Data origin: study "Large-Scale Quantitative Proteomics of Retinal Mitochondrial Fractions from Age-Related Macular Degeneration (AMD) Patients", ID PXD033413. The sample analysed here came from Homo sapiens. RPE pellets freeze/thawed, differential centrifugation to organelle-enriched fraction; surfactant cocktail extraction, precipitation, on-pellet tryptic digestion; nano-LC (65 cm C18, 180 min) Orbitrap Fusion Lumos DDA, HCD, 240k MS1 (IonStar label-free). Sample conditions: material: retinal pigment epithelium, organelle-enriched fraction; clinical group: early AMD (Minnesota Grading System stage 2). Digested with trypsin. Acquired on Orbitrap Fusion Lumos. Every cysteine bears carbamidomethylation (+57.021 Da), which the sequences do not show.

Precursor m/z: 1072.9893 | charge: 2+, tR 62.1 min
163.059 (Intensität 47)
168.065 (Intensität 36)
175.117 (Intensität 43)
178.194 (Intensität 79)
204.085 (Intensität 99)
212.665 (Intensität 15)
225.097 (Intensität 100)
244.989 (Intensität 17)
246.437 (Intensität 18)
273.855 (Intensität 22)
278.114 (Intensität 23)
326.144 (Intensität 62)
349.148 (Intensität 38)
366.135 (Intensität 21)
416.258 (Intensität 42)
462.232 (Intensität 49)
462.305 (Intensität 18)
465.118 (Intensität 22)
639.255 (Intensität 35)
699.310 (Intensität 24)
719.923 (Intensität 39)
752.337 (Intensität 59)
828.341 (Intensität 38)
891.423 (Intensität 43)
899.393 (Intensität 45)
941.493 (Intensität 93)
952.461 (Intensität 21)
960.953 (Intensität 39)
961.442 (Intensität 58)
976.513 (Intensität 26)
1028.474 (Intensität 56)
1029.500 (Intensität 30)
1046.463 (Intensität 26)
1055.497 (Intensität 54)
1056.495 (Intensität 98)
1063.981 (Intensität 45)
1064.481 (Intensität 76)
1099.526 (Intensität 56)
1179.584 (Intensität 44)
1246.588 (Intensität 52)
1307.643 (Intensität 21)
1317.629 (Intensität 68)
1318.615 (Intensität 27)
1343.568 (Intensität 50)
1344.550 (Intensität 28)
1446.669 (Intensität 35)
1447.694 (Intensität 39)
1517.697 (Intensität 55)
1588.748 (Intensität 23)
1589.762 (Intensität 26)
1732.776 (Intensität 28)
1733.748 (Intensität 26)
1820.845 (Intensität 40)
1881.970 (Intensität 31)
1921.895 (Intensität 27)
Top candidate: SHTSGSAAEAFAHTMQDLQR
Estimated probability: 99%
Modifications: none
Calculated monoisotopic mass: 2143.9705 Da
Error: -3.0 ppm
Cleavages seen: 13 of 19
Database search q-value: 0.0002
From protein: Retinol-binding protein 3 (RBP3, P10745)
Location: 845-864
Termini: one end was not made by the enzyme
Annotated peaks: y1 (175.12); b2 (225.10); b3 (326.14); y3 (416.26); b8 (699.31); b9 (828.34); y7 (891.42); b10 (899.39); y18++ (960.95); y8 (1028.47); b11 (1046.46); precursor-H2O++ (1063.98); precursor-NH3++ (1064.48); y9 (1099.53); y10 (1246.59); y11 (1317.63); y12 (1446.67); y13 (1517.70); y14 (1588.75); y14 iso1 (1589.76); y16 (1732.78)